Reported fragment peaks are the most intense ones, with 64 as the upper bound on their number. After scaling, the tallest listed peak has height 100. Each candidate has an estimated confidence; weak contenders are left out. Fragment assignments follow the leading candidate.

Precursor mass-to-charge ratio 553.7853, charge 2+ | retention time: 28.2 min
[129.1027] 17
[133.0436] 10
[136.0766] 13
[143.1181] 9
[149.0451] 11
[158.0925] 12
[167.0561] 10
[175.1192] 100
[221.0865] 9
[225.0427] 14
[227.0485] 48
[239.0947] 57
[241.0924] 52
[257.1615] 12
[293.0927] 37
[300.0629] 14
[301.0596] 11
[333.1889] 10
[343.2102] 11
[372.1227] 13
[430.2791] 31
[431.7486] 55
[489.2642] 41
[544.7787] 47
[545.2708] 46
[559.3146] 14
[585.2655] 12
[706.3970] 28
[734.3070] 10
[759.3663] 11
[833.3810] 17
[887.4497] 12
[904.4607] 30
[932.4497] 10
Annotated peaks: 158.0925 y1-NH3, 175.1192 y1, 257.1615 y2-NH3, 430.2791 y4, 431.7486 y7++, 489.2642 y8++, 544.7787 parent-H2O++, 545.2708 parent-NH3++, 559.3146 y5, 706.3970 y6, 734.3070 b6, 833.3810 b7, 904.4607 a8, 932.4497 b8
Best hit: EDRFEGVVR (0.99)
Molecular formula: C47H75N15O16 | Calculated monoisotopic mass: 1105.5516 Da | Precursor error: +4.0 ppm | Share of listed intensity explained: 54% | Bond coverage: 8 of 8 | Protein's organism: Brucella abortus | Measured neutral mass: 1105.556 Da | Order not fixed by the main ion series: none

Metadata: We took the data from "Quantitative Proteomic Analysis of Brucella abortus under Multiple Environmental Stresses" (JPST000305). Taxon: Brucella abortus. The proteins underwent trypsin digestion. Mass spectrometer used: Q Exactive.